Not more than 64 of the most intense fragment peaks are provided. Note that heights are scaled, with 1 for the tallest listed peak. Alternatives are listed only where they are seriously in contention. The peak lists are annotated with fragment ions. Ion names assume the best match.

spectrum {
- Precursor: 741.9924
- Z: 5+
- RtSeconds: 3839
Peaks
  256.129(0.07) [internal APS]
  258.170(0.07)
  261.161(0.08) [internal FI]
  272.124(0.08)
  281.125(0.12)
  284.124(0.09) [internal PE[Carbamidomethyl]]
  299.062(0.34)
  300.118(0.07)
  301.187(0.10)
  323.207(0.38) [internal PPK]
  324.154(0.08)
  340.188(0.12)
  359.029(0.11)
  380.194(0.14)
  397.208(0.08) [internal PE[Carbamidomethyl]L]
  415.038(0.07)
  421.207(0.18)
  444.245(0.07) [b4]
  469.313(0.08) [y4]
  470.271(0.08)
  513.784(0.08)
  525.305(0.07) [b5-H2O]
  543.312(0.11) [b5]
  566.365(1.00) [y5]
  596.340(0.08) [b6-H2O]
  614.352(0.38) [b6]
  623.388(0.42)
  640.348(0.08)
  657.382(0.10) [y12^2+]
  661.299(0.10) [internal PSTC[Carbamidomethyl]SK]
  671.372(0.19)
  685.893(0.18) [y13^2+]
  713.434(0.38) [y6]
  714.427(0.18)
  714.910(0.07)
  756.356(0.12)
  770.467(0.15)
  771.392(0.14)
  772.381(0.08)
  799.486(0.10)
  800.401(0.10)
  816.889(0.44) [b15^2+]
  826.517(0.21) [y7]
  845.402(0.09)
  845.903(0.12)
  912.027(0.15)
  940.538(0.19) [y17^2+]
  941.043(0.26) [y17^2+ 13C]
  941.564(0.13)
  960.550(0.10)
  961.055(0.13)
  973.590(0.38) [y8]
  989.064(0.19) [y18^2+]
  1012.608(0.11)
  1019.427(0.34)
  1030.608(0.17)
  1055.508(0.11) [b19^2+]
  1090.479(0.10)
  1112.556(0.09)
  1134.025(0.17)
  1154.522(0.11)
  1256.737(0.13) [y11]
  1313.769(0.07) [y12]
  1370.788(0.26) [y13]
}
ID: VDKTVAPSTC[Carbamidomethyl]SKPTC[Carbamidomethyl]PPPE[Carbamidomethyl]LLGGPSVFIFPPKPK [35%]
Precursor neutral mass: 3704.926 Da

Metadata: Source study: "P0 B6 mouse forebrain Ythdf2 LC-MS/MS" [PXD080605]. The sample was prepared from Mus musculus. The study identifies proteins that interact with the m6A reader Ythdf2 in newborn (P0) mouse forebrain, and asks how m6A loss changes these interactions. Forebrain lysates from Mettl14 Nestin-Cre conditional knockout and wild-type mice were immunoprecipitated with an anti-Ythdf2 antibody or with control IgG, and the bound proteins were analysed by LC-MS/MS. The proteins had been digested by trypsin. Spectra were recorded on Q Exactive Plus using HCD fragmentation.